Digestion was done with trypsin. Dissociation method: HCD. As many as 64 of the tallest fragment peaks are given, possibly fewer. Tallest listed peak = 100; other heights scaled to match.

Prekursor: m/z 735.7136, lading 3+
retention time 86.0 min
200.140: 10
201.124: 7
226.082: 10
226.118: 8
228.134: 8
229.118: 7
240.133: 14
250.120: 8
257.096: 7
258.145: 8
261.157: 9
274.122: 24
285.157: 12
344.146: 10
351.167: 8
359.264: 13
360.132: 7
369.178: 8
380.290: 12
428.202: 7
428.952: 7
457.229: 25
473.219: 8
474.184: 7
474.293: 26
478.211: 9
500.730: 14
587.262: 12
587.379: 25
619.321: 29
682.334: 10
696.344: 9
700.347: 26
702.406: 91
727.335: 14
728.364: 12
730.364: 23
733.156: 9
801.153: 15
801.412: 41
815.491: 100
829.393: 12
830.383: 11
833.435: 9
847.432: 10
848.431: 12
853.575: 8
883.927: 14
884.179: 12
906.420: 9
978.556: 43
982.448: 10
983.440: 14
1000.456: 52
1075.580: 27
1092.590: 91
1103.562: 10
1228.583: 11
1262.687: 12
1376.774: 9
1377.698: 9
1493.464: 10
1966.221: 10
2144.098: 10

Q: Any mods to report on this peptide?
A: Yes, the peptide has carbamidomethylation on C2.

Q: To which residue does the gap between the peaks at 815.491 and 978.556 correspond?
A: The gap equals 163.065 and corresponds to tyrosine (Y), which has a residue mass of 163.063.

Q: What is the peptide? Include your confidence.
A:
* LC(+57.02)GAAGGLENGLNYIDLDLVK	99%

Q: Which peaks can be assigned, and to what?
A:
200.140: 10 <int(LN-CO)>
201.124: 7 <int(ID-CO)>
226.082: 10 <?>
226.118: 8 <?>
228.134: 8 <int(LN)>
229.118: 7 <int(ID)>
240.133: 14 <?>
250.120: 8 <?>
257.096: 7 <?>
258.145: 8 <?>
261.157: 9 <?>
274.122: 24 <b2>
285.157: 12 <int(NGL)>
344.146: 10 <int(DLD)>
351.167: 8 <?>
359.264: 13 <y3>
360.132: 7 <int(C(+57.02)GAA)>
369.178: 8 <?>
380.290: 12 <?>
428.202: 7 <?>
428.952: 7 <?>
457.229: 25 <int(IDLD)>
473.219: 8 <b5>
474.184: 7 <?>
474.293: 26 <y4>
478.211: 9 <?>
500.730: 14 <?>
587.262: 12 <b7>
587.379: 25 <y5>
619.321: 29 <?>
682.334: 10 <b8-H2O>
696.344: 9 <?>
700.347: 26 <b8>
702.406: 91 <y6>
727.335: 14 <?>
728.364: 12 <?>
730.364: 23 <?>
733.156: 9 <?>
801.153: 15 <?>
801.412: 41 <?>
815.491: 100 <y7>
829.393: 12 <b9>
830.383: 11 <?>
833.435: 9 <?>
847.432: 10 <?>
848.431: 12 <?>
853.575: 8 <?>
883.927: 14 <?>
884.179: 12 <?>
906.420: 9 <?>
978.556: 43 <y8>
982.448: 10 <b11-H2O>
983.440: 14 <?>
1000.456: 52 <b11>
1075.580: 27 <y9-NH3>
1092.590: 91 <y9>
1103.562: 10 <?>
1228.583: 11 <?>
1262.687: 12 <?>
1376.774: 9 <?>
1377.698: 9 <?>
1493.464: 10 <?>
1966.221: 10 <?>
2144.098: 10 <?>

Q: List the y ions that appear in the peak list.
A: y3, y4, y5, y6, y7, y8 and y9.

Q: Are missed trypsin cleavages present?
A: There are none.

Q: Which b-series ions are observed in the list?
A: b2, b5, b7, b8, b9 and b11.

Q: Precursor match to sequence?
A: Compared with the calculated m/z (735.7122), the error amounts to +1.9 ppm.